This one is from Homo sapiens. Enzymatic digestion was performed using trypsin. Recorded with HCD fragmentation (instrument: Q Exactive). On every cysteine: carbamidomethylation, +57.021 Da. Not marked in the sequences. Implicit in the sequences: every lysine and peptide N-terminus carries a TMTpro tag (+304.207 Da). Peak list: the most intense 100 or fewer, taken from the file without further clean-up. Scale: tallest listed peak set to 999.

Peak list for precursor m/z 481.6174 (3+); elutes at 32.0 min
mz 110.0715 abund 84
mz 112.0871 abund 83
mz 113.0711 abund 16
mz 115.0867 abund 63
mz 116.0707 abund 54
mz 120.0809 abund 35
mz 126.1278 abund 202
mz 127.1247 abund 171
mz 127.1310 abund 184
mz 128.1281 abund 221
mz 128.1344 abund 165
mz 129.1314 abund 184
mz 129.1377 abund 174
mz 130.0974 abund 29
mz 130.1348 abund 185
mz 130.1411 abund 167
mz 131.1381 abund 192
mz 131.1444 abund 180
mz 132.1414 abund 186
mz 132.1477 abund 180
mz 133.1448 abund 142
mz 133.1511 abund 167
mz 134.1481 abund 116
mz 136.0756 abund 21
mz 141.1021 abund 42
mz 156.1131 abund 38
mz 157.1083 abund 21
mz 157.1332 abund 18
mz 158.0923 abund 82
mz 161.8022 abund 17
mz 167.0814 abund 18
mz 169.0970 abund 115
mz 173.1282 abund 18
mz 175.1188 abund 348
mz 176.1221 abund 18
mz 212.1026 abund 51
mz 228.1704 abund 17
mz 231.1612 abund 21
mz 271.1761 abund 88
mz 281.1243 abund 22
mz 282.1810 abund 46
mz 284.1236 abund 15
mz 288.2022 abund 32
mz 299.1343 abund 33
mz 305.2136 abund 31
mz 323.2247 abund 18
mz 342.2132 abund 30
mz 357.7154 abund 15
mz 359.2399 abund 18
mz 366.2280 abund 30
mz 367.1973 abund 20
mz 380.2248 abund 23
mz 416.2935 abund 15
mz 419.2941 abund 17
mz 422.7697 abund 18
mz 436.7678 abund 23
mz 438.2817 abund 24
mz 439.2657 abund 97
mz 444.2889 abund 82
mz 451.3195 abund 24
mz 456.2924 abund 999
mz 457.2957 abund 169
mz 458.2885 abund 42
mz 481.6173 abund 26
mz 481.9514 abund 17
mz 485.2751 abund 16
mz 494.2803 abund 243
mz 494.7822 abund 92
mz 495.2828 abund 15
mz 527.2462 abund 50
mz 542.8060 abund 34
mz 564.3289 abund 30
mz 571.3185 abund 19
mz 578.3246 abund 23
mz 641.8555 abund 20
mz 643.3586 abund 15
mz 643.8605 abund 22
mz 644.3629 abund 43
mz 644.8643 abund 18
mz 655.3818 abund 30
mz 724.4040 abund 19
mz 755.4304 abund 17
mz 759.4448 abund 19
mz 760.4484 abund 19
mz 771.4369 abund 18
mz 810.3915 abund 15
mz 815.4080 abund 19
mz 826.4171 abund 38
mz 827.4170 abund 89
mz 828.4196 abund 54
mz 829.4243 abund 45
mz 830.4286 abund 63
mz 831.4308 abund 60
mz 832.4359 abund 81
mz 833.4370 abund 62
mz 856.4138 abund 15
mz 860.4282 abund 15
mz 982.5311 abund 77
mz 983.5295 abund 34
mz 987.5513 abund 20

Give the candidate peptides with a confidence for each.
RPNSIDPALR [very strong]

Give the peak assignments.
456.2924: y4
175.1188: y1
494.2803: b6²⁺
128.1281: reporter ion
126.1278: reporter ion
131.1381: reporter ion
132.1414: reporter ion
130.1348: reporter ion
129.1314: reporter ion
127.1310: reporter ion
131.1444: reporter ion
132.1477: reporter ion
129.1377: reporter ion
127.1247: reporter ion
457.2957: y4 isotope
130.1411: reporter ion
133.1511: reporter ion
128.1344: reporter ion
133.1448: reporter ion
134.1481: reporter ion
169.0970: internal PA
439.2657: y4-NH3
494.7822: b6²⁺ isotope
271.1761: y2-NH3
112.0871: R-NH3 immonium
158.0923: y1-NH3
982.5311: y9
212.1026: internal PN
527.2462: internal PNSID
282.1810: internal PAL
141.1021: internal PA-CO
983.5295: y9 isotope
542.8060: b7²⁺
299.1343: internal PNS
288.2022: y2
305.2136: intact tag
655.3818: b3-NH3
342.2132: y3-NH3
481.6173: p³⁺
438.2817: y4-H2O
380.2248: b4²⁺
436.7678: b5²⁺
578.3246: b8²⁺
281.1243: internal PNS-H2O
157.1083: y1-H2O
231.1612: b1²⁺
987.5513: b6
759.4448: b4
571.3185: y5
760.4484: b4 isotope
771.4369: y7
359.2399: y3
176.1221: y1 isotope
481.9514: p³⁺ isotope
485.2751: b6-H2O²⁺
284.1236: internal DPA
495.2828: b6²⁺ 2nd isotope